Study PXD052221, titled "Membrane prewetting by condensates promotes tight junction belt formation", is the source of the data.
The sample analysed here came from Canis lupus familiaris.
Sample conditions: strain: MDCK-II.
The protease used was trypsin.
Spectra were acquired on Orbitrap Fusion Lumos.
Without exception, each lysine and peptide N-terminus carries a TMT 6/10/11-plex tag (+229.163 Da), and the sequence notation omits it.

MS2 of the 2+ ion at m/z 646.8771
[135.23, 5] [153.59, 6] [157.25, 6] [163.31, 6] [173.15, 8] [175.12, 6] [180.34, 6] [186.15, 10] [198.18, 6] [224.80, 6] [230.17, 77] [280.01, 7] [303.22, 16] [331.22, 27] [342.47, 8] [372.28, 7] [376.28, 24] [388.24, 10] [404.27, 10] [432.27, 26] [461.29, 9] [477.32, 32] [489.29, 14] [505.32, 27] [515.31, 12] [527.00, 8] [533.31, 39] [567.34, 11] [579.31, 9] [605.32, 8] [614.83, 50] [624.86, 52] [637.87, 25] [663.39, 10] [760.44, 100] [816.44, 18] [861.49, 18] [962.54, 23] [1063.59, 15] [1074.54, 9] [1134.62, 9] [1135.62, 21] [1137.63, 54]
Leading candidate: TTTPGETK
Assignment confidence: 99%
PTMs: only the fixed ones
Molecular formula: C50[13C]8H99N11[15N]2O19
Monoisotopic mass: 1291.7389 Da
Precursor error: +0.6 ppm
Explained intensity: 57%
Bond coverage: 6 of 7
From protein: Armadillo repeat-containing protein 1 (ARMC1, A0A8C0T624)
Precursor neutral mass: 1291.740 Da
Order taken from the database: G5-E6
Ions assigned: cleaved tag = 230.17; a1+ = 303.22; b1+ = 331.22; y1+ = 376.28; a2+ = 404.27; b2+ = 432.27; y2+ = 477.32; a3+ = 505.32; b3-H2O+ = 515.31; b3+ = 533.31; precursor-H2O++ = 637.87; y4+ = 663.39; y5+ = 760.44; b6+ = 816.44; y6+ = 861.49; y7+ = 962.54